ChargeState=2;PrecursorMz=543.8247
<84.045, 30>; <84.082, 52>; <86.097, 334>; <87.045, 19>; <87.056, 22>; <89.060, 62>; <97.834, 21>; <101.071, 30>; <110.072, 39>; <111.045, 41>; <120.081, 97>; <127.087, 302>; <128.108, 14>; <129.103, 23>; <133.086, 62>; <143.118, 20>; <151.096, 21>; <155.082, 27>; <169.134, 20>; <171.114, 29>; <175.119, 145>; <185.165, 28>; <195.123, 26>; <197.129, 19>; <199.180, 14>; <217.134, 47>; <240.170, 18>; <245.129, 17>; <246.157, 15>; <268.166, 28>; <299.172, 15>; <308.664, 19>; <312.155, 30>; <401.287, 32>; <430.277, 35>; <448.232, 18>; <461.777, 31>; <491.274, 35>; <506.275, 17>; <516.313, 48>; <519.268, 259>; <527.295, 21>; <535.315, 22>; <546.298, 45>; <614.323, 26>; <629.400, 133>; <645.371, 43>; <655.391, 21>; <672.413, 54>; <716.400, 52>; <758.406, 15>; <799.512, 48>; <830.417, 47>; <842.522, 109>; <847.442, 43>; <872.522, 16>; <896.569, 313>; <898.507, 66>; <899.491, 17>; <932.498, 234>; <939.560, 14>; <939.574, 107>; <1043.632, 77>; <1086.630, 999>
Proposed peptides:
1. FPGLAK[Carbamyl]LAAR (moderate)
Neutral mass: 1085.635 Da
Marked peaks: Imm-L/I = 86.097, y1 = 175.119, y8 = 842.522, y9 = 939.574, Imm-F = 120.081, y6 = 672.413, a2 = 217.134, y4 = 430.277, y9-NH3++ = 461.777, internal PGL = 268.166, precursor-NH3++ = 535.315, y6-NH3 = 655.391, b2 = 245.129, y2 = 246.157

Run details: The sample was obtained from Pseudomonas aeruginosa BWHPSA046. Experimental condition: strain: PAO1; material: total cell lysate; extract: streptavidin enrichment of desthiobiotin-clicked proteins. Digestion of the proteins employed trypsin. The instrument used was Q Exactive Plus. Fragment peaks have been charge-reduced to 1+ wherever their charge could be determined.